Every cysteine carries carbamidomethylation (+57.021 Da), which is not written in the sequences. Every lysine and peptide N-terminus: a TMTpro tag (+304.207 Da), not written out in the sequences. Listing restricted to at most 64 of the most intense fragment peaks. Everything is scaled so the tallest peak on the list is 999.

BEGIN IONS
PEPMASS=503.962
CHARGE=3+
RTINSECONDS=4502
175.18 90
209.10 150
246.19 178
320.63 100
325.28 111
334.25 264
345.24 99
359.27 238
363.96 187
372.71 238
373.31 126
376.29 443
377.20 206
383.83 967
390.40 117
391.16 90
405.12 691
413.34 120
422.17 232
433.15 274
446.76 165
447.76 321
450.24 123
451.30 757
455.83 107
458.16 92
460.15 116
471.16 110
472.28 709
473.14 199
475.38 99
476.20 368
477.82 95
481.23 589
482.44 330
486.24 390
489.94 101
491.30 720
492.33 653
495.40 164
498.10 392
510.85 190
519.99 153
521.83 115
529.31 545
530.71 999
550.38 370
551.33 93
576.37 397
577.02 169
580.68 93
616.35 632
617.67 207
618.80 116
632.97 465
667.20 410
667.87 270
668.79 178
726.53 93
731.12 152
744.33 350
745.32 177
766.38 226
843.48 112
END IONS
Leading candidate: QSFVQSGLLAR
Match probability: 0.99
Modifications: only the fixed ones | Chemical formula: C61[13C]7H113N17[15N]2O19 | Calculated mass: 1508.8636 Da | Backbone bonds with an ion: 9 of 10 | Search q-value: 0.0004 | Protein match: Tetratricopeptide repeat protein 36 (Ttc36, Q8VBW8) | Taxon: Mus musculus
Peak assignments:
- 175.18: y1
- 246.19: y2
- 359.27: y3
- 472.28: y4
- 529.31: y5
- 616.35: y6
- 744.33: y7
- 372.71: y7++
- 843.48: y8
- 422.17: y8++
- 433.15: b1
- 667.20: b3
- 766.38: b4
- 447.76: b5++
- 491.30: b6++
- 519.99: b7++
- 576.37: b8++
- 632.97: b9++
- 405.12: a1
- 498.10: precursor-H2O+++
- 473.14: y4 13C
- 745.32: y7 13C

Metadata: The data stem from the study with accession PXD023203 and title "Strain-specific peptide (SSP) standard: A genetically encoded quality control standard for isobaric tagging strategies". Organism: Mus musculus. Enzymatic digestion was performed using trypsin. These are CID spectra acquired on Orbitrap Eclipse. Fragment m/z values are accurate only to about 0.5.